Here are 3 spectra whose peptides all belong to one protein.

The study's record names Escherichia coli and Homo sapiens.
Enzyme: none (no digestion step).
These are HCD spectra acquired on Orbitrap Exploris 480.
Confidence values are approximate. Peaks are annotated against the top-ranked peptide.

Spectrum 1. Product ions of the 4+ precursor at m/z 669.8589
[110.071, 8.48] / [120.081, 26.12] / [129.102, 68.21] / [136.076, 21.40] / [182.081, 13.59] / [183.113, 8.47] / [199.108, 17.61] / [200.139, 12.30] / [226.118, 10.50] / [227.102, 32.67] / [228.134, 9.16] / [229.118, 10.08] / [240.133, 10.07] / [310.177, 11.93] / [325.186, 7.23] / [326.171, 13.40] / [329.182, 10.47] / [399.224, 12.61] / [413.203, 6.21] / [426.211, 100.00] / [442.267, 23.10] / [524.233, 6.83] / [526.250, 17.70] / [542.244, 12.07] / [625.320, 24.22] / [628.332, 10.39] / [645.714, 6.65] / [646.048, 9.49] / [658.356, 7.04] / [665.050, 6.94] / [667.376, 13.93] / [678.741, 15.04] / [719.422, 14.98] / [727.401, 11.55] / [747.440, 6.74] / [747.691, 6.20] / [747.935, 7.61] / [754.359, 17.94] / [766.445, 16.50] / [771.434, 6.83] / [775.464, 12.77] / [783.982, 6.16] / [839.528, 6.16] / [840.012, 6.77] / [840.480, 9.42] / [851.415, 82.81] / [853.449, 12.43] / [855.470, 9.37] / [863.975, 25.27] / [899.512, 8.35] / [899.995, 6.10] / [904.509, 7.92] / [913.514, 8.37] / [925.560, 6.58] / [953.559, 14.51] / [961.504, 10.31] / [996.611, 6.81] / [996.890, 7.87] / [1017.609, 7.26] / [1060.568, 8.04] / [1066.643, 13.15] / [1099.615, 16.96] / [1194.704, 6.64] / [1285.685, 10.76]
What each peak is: 120.081 = Imm-F | 136.076 = Imm-Y | 182.081 = y1 | 183.113 = b2-NH3 | 199.108 = int(PE-CO) | 200.139 = b2 | 226.118 = int(PQ) | 227.102 = int(PE) | 228.134 = int(QV) | 229.118 = int(EV) | 310.177 = y2 | 325.186 = b6-H2O(2+) | 326.171 = int(VPE) | 329.182 = b3 | 413.203 = int(PEVS) | 426.211 = y7(2+) | 442.267 = b4 | 526.250 = y4 | 542.244 = int(PEVSE) | 625.320 = y5 | 658.356 = int(PQVSFV) | 667.376 = b6 | 754.359 = y6 | 766.445 = b7 | 851.415 = y7 | 863.975 = b16(2+) | 904.509 = b17-H2O(2+) | 913.514 = b17(2+) | 1099.615 = b10
First choice: AKELPQVSFVKLEAEGVPEVSEKY (99%)

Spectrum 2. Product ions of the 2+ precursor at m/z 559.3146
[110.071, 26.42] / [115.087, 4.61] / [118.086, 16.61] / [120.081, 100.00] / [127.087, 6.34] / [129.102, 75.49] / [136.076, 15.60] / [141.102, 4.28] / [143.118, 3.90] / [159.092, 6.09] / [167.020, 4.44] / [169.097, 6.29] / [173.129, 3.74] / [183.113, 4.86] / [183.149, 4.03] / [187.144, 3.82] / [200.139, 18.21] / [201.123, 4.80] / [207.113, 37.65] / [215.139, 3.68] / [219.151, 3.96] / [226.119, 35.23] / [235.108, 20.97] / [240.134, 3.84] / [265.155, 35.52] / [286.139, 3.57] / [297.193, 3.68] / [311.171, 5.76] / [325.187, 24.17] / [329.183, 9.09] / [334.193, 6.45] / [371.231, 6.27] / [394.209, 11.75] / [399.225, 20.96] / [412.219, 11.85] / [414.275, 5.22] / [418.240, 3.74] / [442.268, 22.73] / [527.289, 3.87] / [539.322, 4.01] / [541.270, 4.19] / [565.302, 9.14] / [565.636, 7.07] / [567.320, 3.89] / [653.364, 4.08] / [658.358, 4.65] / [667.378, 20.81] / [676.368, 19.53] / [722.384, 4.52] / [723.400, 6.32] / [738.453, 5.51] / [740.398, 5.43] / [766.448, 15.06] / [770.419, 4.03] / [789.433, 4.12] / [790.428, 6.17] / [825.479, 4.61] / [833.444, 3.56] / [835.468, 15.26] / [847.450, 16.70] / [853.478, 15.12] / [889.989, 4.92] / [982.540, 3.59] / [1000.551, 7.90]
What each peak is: 118.086 = y1 | 120.081 = Imm-F | 183.113 = b2-NH3 | 200.139 = b2 | 207.113 = int(SF-CO) | 226.119 = int(PQ) | 235.108 = int(SF) | 265.155 = y2 | 311.171 = b3-H2O | 325.187 = b6-H2O(2+) | 329.183 = b3 | 334.193 = b6(2+) | 371.231 = int(KEL) | 412.219 = int(PQVS) | 414.275 = a4 | 418.240 = b8-H2O(2+) | 442.268 = b4 | 539.322 = b5 | 658.358 = y6-H2O | 667.378 = b6 | 676.368 = y6 | 738.453 = a7 | 766.448 = b7 | 825.479 = a8 | 835.468 = b8-H2O | 853.478 = b8 | 982.540 = b9-H2O | 1000.551 = b9
First choice: AKELPQVSFV (99%)

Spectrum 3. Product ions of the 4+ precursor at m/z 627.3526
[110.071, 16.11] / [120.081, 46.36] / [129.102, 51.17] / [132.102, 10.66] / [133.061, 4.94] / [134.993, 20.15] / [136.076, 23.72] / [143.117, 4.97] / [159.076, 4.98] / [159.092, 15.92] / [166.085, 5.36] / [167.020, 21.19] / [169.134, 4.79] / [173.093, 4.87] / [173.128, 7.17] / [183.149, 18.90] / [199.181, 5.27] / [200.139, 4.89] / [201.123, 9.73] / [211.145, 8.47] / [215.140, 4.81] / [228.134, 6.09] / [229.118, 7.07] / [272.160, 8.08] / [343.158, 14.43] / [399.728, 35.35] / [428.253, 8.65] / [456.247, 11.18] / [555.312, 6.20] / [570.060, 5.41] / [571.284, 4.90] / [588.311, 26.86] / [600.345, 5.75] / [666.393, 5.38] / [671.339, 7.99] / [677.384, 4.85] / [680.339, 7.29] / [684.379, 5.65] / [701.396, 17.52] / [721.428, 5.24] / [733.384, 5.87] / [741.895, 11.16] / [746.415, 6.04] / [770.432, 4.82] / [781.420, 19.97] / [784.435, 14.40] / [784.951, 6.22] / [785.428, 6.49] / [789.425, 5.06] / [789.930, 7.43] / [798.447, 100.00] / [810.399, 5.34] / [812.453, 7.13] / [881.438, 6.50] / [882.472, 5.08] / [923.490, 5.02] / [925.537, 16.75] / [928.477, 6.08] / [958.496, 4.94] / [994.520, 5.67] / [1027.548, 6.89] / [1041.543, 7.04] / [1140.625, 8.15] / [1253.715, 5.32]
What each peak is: 133.061 = y1 | 183.149 = int(LP-CO) | 200.139 = a3 | 201.123 = int(LD-CO) | 211.145 = int(LP) | 228.134 = b3 | 229.118 = int(LD) | 343.158 = b4 | 399.728 = y7(2+) | 428.253 = a5 | 456.247 = b5 | 555.312 = b6 | 571.284 = y5-NH3 | 588.311 = y5 | 666.393 = int(PILRGE) | 701.396 = y6 | 733.384 = b14-NH3(2+) | 741.895 = b14(2+) | 781.420 = y7-NH3 | 789.425 = b15-H2O(2+) | 789.930 = b15-NH3(2+) | 798.447 = y7 | 812.453 = b8 | 925.537 = b9
First choice: GGLDIVKELKENGELLPILRGEN (99%)

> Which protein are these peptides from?
Glutaredoxin-3 (GLRX3, O76003, Homo sapiens).

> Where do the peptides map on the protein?
AKELPQVSFV (57-66), AKELPQVSFVKLEAEGVPEVSEKY (57-80), GGLDIVKELKENGELLPILRGEN (313-335).

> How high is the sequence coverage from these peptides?
14% of the sequence (47 out of 335 residues).